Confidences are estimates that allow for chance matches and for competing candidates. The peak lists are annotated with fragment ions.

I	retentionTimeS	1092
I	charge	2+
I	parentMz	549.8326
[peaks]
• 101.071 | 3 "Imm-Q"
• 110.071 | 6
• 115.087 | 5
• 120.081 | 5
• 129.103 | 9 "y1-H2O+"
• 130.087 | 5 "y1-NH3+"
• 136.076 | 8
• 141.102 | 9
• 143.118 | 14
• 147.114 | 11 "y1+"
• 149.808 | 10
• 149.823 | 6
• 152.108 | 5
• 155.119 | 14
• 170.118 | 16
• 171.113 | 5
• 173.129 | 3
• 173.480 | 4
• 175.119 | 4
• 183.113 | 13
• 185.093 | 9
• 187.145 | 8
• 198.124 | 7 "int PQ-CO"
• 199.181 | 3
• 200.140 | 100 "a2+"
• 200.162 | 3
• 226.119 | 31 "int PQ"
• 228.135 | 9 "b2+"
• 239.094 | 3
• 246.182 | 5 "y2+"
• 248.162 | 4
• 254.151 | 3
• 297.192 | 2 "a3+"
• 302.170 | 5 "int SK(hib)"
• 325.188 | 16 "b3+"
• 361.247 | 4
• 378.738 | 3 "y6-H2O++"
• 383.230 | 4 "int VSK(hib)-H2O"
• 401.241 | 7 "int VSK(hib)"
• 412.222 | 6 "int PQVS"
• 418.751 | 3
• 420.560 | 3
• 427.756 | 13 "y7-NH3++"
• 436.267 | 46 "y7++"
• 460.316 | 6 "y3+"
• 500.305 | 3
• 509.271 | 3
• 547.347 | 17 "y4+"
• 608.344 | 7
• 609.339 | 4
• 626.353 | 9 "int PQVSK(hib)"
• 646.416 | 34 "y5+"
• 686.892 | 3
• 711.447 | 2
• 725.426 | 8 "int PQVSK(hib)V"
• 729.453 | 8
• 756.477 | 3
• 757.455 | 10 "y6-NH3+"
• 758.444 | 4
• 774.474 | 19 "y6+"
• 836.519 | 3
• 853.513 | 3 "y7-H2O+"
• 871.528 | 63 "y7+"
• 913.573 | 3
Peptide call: NIPQVSK(hib)VK
Confidence in the match: 0.90
Monoisotopic mass: 1097.6445 Da | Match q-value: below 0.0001 | Source protein: ArfGAP with dual PH domains 1 (Adap1, E9PY16) | Species: Mus musculus | Residues the ladder does not order: N1-I2

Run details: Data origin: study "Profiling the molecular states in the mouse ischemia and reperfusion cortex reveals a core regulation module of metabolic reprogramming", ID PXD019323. Material from Mus musculus was analysed. Protein cleavage by trypsin. Spectra were recorded on Q Exactive Plus using HCD fragmentation.